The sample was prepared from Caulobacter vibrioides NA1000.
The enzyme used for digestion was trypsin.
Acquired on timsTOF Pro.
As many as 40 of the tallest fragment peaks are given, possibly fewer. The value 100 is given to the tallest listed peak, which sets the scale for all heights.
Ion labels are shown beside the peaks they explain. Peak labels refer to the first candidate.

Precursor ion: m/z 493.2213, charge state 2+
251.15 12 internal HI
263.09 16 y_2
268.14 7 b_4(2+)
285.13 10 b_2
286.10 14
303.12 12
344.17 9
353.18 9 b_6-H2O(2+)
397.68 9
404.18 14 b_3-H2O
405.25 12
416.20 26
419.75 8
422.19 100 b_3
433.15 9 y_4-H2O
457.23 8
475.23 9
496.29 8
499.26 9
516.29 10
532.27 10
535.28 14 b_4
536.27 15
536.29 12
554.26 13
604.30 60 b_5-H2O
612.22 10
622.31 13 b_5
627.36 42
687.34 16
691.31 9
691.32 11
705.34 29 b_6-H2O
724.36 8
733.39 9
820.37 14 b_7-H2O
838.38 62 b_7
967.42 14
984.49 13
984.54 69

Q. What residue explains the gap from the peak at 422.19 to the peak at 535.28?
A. The spacing of 113.09 matches leucine or isoleucine (L/I), whose residue mass is 113.08.

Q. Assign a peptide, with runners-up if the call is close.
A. FHHISTDE, 95%

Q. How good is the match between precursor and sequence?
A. The mass error is -2.1 ppm, as the calculated m/z is 493.2223.

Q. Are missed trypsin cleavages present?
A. There are none.